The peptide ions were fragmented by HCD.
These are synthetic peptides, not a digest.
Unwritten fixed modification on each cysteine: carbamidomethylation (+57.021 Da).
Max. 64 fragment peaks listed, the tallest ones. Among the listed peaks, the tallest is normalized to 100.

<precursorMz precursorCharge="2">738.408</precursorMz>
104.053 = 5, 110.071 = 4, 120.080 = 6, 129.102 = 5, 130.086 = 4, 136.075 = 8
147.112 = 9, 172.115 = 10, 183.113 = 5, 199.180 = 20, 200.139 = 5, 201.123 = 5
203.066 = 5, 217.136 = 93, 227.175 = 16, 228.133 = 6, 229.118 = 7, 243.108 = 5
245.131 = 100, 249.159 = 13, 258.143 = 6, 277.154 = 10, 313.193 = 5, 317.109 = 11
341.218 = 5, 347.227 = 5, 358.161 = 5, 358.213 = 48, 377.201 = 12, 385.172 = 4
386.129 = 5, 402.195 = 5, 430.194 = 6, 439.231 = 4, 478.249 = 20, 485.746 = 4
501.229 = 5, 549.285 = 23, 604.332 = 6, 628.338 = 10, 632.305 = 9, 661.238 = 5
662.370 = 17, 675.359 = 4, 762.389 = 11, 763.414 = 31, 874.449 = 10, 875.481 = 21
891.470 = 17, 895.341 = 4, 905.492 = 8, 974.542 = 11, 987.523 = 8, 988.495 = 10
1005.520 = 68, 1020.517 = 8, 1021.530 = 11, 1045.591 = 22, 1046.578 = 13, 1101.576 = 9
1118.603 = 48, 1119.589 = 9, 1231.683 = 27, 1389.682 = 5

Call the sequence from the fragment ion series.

Taking the precursor at m/z 738.408 with its charge of 2+, we get a neutral mass of 1474.801 Da.

The y-ion series, read from the C-terminus, with a start of 19.018 (water plus a proton):
y1 147.112: +128.094 = K
y3 377.201: +230.089 = a mass that would fit E + T, or M + V
y4 478.249: +101.048 = T
y5 549.285: +71.036 = A
y6 662.370: +113.085 = L/I
y7 763.414: +101.044 = T
y8 891.470: +128.056 = Q
y9 1005.520: +114.050 = N
y10 1118.603: +113.083 = L/I
y11 1231.683: +113.080 = L/I
From the last y ion up to MH+: 244.13 = a mass that would fit F + P, or L/I + M

The b ladder begins at 1.007 (a proton) and is read from the N-terminus:
b2 245.131: +244.124 = a mass that would fit F + P, or L/I + M
b3 358.213: +113.082 = L/I

That gives <gap 244.124>LLNQTLAT<gap 230.089>K; these steps do not settle the rest. Each L may be isoleucine.

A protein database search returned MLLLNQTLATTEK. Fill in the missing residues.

244.124 Da is ML, whose residues add up to 244.125.
230.089 Da is TE, whose residues add up to 230.090.
Peptide mass: 1474.807 Da (calculated).

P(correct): 0.99
Assignments: {"104.053": "imm(M)", "129.102": "y1-H2O", "130.086": "y1-NH3", "147.112": "y1", "199.180": "int(LL-CO)", "200.139": "int(LN-CO)", "217.136": "a2", "227.175": "int(LL)", "228.133": "int(LN)", "243.108": "int(NQ)", "245.131": "b2", "258.143": "y2-H2O", "341.218": "int(LLN)", "358.213": "b3", "377.201": "y3", "478.249": "y4", "549.285": "y5", "662.370": "y6", "763.414": "y7", "874.449": "y8-NH3", "891.470": "y8", "988.495": "y9-NH3", "1005.520": "y9", "1101.576": "y10-NH3", "1118.603": "y10", "1231.683": "y11"}